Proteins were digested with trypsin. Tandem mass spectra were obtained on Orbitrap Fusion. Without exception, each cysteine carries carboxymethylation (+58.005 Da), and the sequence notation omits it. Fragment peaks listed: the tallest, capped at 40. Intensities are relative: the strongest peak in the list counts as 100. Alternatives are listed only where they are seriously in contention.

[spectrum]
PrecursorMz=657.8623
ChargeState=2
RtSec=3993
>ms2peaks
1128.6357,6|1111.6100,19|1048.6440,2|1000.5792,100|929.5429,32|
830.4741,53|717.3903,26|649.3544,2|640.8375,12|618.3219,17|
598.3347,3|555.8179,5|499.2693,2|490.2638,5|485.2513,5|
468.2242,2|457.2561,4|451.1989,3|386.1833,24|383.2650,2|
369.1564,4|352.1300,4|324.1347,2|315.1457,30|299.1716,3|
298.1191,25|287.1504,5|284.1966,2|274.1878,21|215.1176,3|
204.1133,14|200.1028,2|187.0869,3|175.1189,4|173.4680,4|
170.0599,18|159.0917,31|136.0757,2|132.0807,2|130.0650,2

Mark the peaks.
1000.5792 = y_9, 830.4741 = y_7, 929.5429 = y_8, 159.0917 = immonium W, 315.1457 = b_2, 717.3903 = y_6, 298.1191 = b_2-NH3, 386.1833 = b_3, 274.1878 = y_2, 1111.6100 = y_10-NH3, 618.3219 = y_5, 1128.6357 = y_10, 555.8179 = y_10-H2O++, 485.2513 = b_4, 287.1504 = a_2, 490.2638 = y_4, 369.1564 = b_3-NH3, 457.2561 = a_4, 175.1189 = y_1, 598.3347 = b_5, 299.1716 = int(QAV), 468.2242 = b_4-NH3, 649.3544 = precursor-NH3++, 200.1028 = int(QA), 383.2650 = int(AVLV), 284.1966 = int(AVL)

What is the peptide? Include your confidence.
WQAVLVQTDVR
Est. probability: 99%

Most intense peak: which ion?
Identity of m/z 1000.5792: y_9 - the last 9 residues (AVLVQTDVR), charge 1+.

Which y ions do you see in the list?
y1, y2, y4, y5, y6, y7, y8, y9 and y10.